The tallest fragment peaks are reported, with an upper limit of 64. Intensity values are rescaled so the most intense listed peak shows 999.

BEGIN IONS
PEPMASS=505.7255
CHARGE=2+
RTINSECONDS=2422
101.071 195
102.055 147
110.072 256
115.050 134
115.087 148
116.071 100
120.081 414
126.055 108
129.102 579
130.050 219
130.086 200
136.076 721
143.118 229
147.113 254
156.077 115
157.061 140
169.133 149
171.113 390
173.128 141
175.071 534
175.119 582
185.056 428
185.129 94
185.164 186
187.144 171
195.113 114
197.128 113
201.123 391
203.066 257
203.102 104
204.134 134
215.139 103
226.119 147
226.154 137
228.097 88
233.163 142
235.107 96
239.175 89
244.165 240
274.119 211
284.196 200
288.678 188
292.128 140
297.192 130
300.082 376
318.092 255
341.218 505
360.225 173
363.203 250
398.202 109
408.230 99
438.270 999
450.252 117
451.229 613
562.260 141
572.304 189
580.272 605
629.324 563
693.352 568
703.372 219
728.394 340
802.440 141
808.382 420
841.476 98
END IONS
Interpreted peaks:
| m/z | ion |
|---|---|
| 175.12 | y1+ |
| 451.23 | y3+ |
| 580.27 | y4+ |
| 693.35 | y5+ |
| 808.38 | y6+ |
| 203.07 | b2+ |
| 318.09 | b3+ |
| 562.26 | y4-H2O+ |
| 185.06 | b2-H2O+ |
| 300.08 | b3-H2O+ |
| 175.07 | a2+ |
| 102.06 | imm E |
| 120.08 | imm F |
Best hit: DSDLEFER
Confidence in the match: 0.99
Runners-up: none
PTMs: none
Chemical formula: C42H63N11O18
Precursor error: +1.2 ppm
Matched intensity: 32%

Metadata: Derived from Drosophila melanogaster. The protease used was trypsin. MS instrument: Q Exactive | fragmentation: HCD.